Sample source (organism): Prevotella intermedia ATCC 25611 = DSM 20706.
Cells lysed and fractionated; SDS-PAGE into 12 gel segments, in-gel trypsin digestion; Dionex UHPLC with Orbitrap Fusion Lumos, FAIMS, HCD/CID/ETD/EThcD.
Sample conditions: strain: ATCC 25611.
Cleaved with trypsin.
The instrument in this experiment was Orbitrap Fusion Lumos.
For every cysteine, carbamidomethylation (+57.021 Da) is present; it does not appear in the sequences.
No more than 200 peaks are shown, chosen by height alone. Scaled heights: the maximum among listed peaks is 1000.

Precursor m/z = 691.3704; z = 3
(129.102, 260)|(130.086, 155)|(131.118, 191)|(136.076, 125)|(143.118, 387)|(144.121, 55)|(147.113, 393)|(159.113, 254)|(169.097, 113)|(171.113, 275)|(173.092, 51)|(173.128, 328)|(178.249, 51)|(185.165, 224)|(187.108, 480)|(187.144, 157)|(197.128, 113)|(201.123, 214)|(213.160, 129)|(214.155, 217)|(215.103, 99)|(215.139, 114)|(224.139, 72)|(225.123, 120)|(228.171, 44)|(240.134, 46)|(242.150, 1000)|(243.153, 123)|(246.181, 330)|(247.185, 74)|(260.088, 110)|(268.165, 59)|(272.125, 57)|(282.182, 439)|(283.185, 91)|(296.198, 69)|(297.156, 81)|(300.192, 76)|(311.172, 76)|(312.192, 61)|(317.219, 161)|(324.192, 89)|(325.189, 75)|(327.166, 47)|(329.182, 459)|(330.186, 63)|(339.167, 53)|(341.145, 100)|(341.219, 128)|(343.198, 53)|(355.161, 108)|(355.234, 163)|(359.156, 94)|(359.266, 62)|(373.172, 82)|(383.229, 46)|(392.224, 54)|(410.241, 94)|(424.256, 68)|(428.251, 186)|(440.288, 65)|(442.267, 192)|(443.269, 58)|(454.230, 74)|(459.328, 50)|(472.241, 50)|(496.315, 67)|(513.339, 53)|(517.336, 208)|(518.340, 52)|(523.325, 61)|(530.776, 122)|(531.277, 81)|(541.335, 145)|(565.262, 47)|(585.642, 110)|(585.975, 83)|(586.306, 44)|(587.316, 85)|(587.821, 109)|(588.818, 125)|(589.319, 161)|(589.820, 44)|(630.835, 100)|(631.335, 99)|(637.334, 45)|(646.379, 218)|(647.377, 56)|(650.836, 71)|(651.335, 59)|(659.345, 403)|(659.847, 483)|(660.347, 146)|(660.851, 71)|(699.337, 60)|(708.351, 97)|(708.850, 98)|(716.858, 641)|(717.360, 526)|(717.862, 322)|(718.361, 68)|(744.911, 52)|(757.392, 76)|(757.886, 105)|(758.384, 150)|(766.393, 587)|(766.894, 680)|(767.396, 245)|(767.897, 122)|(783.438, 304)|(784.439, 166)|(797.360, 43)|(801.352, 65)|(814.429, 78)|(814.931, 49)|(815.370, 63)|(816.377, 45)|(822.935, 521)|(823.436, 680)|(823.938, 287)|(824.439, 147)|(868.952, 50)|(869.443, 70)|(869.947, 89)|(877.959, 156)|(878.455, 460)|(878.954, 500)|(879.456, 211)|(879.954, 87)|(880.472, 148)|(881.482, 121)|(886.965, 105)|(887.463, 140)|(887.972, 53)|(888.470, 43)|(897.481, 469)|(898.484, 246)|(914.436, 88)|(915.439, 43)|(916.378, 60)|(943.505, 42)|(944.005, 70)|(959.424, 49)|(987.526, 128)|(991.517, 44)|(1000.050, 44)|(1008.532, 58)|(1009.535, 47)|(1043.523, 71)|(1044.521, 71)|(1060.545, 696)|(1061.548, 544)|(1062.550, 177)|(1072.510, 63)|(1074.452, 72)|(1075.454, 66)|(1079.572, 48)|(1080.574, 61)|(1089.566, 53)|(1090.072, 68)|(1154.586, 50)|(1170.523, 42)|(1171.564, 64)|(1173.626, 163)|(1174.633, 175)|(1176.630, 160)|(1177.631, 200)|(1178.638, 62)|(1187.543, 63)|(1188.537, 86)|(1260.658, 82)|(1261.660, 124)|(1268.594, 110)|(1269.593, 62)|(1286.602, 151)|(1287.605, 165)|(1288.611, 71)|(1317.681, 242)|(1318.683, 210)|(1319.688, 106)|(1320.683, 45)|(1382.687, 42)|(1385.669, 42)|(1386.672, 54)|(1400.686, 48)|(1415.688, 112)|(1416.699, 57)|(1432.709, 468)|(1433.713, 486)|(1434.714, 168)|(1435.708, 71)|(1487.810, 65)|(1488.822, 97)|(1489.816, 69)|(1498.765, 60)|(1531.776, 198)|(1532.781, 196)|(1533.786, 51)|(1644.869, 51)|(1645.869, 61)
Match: VSLQLVDGSIYNHEGTIVK
Confidence: 0.99
Calculated monoisotopic mass: 2071.0950 Da; Error: -2.7 ppm; Intensity explained: 72%; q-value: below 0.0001; Precursor neutral mass: 2071.089 Da
Peak identities: [(129.10, "y1-H2O"), (130.09, "y1-NH3"), (136.08, "imm Y"), (147.11, "y1"), (159.11, "a2"), (169.10, "b2-H2O"), (173.13, "int. SL-CO"), (185.17, "int. LV-CO"), (187.11, "b2"), (187.14, "int. TI-CO"), (197.13, "int. TI-H2O"), (201.12, "int. SL"), (213.16, "int. LV"), (215.10, "int. VD"), (215.14, "int. TI"), (228.17, "y2-H2O"), (246.18, "y2"), (247.19, "y2 M+1"), (260.09, "int. DGS"), (272.13, "int. VDG"), (282.18, "b3-H2O"), (283.19, "b3-H2O M+1"), (300.19, "b3"), (311.17, "int. SLQ-H2O"), (329.18, "int. SLQ"), (330.19, "int. SLQ M+1"), (341.22, "int. QLV"), (355.23, "int. LQL"), (359.16, "int. VDGS"), (359.27, "y3"), (373.17, "int. DGSI"), (392.22, "y7++"), (410.24, "b4-H2O"), (428.25, "b4"), (442.27, "int. SLQL"), (443.27, "int. SLQL M+1"), (513.34, "a5"), (517.34, "y5"), (518.34, "y5 M+1"), (523.33, "b5-H2O"), (530.78, "y9++"), (531.28, "y9++ M+1"), (541.34, "b5"), (587.32, "y10++"), (587.82, "y10++ M+1"), (630.84, "y11++"), (631.34, "y11++ M+1"), (646.38, "y6"), (647.38, "y6 M+1"), (650.84, "y12-NH3++"), (651.34, "y12-NH3++ M+1"), (659.35, "y12++"), (659.85, "y12++ M+1"), (660.35, "y12++ M+2"), (660.85, "y12++ M+3"), (708.35, "y13-NH3++"), (708.85, "y13-NH3++ M+1"), (716.86, "y13++"), (717.36, "y13++ M+1"), (717.86, "y13++ M+2"), (718.36, "y13++ M+3"), (757.39, "y14-H2O++"), (757.89, "y14-NH3++"), (758.38, "y14-NH3++ M+1"), (766.39, "y14++"), (766.89, "y14++ M+1"), (767.40, "y14++ M+2"), (767.90, "y14++ M+3"), (783.44, "y7"), (784.44, "y7 M+1"), (814.43, "y15-NH3++"), (814.93, "y15-NH3++ M+1"), (822.94, "y15++"), (823.44, "y15++ M+1"), (823.94, "y15++ M+2"), (824.44, "y15++ M+3"), (877.96, "y16-H2O++"), (878.46, "y16-NH3++"), (878.95, "y16-NH3++ M+1"), (879.46, "y16-NH3++ M+2"), (879.95, "y16-NH3++ M+3"), (886.97, "y16++"), (887.46, "y16++ M+1"), (897.48, "y8"), (898.48, "y8 M+1"), (943.51, "y17++"), (944.01, "y17++ M+1"), (1043.52, "y9-NH3"), (1044.52, "y9-NH3 M+1"), (1060.55, "y9"), (1061.55, "y9 M+1"), (1062.55, "y9 M+2"), (1173.63, "y10"), (1174.63, "y10 M+1"), (1260.66, "y11"), (1261.66, "y11 M+1"), (1317.68, "y12"), (1318.68, "y12 M+1"), (1319.69, "y12 M+2"), (1320.68, "y12 M+3"), (1415.69, "y13-NH3"), (1416.70, "y13-NH3 M+1"), (1432.71, "y13"), (1433.71, "y13 M+1"), (1434.71, "y13 M+2"), (1435.71, "y13 M+3"), (1531.78, "y14"), (1532.78, "y14 M+1"), (1533.79, "y14 M+2"), (1644.87, "y15"), (1645.87, "y15 M+1")]
Probable second peptide in the scan: GLATLEDGM[+15.9949]EIKPLTPAQYEEALKK, charge 4, m/z 691.11; its peaks: b2 171.11, b3 242.15, b4 343.20, y4 459.33, y8 1008.53, y9 1079.57, y10 1176.63, y13 1487.81